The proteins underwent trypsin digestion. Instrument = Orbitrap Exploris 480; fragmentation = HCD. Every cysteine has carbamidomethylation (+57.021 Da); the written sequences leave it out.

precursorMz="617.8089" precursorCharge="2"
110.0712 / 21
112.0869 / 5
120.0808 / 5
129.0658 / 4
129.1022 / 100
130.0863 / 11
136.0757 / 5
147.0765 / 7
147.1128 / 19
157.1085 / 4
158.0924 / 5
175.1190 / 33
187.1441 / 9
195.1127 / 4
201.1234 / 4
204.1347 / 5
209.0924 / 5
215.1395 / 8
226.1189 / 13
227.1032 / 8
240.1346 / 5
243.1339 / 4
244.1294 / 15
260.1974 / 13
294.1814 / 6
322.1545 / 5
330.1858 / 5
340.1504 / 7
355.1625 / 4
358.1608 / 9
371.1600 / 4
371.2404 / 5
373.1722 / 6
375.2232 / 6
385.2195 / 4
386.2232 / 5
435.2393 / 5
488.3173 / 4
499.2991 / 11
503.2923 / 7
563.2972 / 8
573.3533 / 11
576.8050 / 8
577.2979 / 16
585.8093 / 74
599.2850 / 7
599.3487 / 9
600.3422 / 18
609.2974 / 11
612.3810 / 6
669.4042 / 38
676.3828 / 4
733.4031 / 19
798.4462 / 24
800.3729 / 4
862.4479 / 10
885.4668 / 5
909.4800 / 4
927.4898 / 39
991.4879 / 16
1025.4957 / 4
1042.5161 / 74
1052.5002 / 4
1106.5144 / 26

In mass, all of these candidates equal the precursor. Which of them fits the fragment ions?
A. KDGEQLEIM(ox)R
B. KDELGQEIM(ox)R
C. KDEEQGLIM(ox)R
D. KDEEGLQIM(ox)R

The peptide is KDEEGLQIM(ox)R (D). How many b and y ions does each candidate match? 7 for A, 9 for B, 10 for C and 12 for D.

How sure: 0.99
Peak assignments: Imm-R-NH3 = 112.0869 | y1-H2O = 157.1085 | y1-NH3 = 158.0924 | y1 = 175.1190 | b2-H2O = 226.1189 | b2-NH3 = 227.1032 | b2 = 244.1294 | y2 = 322.1545 | b3-H2O = 355.1625 | y3-CH4SO = 371.2404 | b3 = 373.1722 | y3 = 435.2393 | y4-CH4SO = 499.2991 | y4 = 563.2972 | precursor-CH4SO++ = 585.8093 | precursor-NH3++ = 609.2974 | y5-CH4SO = 612.3810 | y6-CH4SO = 669.4042 | y5 = 676.3828 | y6 = 733.4031 | y7-CH4SO = 798.4462 | b7 = 800.3729 | y7 = 862.4479 | y8-CH4SO = 927.4898 | y8 = 991.4879 | y9-CH4SO = 1042.5161 | y9 = 1106.5144